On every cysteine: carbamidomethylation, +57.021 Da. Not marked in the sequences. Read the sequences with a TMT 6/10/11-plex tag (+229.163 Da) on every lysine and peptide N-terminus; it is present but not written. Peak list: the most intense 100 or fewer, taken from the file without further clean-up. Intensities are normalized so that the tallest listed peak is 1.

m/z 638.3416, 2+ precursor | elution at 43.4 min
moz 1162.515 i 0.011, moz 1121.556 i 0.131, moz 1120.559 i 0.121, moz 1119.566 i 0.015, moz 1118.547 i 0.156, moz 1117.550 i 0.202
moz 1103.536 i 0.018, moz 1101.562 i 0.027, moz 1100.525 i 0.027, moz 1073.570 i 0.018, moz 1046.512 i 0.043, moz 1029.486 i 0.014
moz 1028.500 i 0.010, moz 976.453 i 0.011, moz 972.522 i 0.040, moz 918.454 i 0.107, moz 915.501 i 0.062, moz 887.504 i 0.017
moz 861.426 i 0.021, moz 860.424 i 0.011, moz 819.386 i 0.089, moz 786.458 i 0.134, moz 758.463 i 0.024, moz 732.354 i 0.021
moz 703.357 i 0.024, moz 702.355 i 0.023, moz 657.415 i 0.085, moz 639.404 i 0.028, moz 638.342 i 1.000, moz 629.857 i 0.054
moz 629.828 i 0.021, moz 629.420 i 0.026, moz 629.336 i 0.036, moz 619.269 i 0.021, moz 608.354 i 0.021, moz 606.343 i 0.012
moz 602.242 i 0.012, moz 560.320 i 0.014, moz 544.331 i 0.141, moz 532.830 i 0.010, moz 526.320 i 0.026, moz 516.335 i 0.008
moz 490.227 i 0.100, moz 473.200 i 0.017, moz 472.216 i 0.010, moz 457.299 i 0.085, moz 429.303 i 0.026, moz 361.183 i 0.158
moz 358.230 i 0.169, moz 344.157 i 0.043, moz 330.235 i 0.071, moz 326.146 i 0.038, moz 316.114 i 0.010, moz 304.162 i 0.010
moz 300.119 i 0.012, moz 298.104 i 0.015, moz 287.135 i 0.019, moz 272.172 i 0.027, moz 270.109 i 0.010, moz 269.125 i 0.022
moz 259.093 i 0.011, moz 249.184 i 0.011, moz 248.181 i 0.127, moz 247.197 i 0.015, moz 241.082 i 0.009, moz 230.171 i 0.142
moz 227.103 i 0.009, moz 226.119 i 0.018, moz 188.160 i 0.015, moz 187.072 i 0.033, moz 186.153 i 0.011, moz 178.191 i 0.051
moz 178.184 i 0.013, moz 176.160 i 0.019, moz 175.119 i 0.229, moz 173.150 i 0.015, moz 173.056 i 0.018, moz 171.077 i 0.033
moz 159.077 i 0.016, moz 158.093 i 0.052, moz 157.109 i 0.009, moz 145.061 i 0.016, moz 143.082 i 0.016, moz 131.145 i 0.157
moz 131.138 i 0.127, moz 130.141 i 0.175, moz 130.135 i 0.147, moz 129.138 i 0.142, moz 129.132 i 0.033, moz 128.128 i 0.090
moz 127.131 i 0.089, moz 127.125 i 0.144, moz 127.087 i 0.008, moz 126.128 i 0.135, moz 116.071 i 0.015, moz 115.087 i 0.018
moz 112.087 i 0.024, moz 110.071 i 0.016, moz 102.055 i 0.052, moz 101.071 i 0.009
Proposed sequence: QVSIEEGER (very high)
Modifications: only the fixed ones
Elemental formula: C50[13C]4H91N14[15N]O20
Calculated monoisotopic mass: 1274.6669 Da
Bond coverage: 8 of 8
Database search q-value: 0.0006
Precursor neutral mass: 1274.669 Da
Residues the ladder does not order: none
Fragment assignments:
y1	175.119
y2	304.162
y3	361.183
y4	490.227
y5	619.269
y6	732.354
y7	819.386
y8	918.454
b1	358.230
b2	457.299
b3	544.331
b4	657.415
b5	786.458
b6	915.501
b7	972.522
b8	1101.562
y1-H2O	157.109
y1-NH3	158.093
y2-NH3	287.135
y3-NH3	344.157
y4-H2O	472.216
y4-NH3	473.200
y5-NH3	602.242
b3-H2O	526.320
a1	330.235
a2	429.303
a3	516.335
a4	629.420
a5	758.463
a6	887.504
a8	1073.570
p-H2O 2+	629.336
p-NH3 2+	629.828
p 2+	638.342
internal-EG-CO	159.077
internal-EG	187.072
internal-EE-H2O	241.082
internal-EE	259.093
internal-EEG-H2O	298.104
internal-EEG	316.114
Imm-Q	101.071
Imm-E	102.055
Imm-R-NH3	112.087
cleaved tag	230.171
reporter ion	126.128
reporter ion	127.125
reporter ion	127.131
reporter ion	128.128
reporter ion	129.132
reporter ion	129.138
reporter ion	130.135
reporter ion	130.141
reporter ion	131.138
reporter ion	131.145

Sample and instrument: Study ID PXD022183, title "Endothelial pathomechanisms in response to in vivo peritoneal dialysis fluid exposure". Source organism: Homo sapiens. The peptides result from digestion with trypsin. Instrument: Q Exactive; fragmentation: HCD.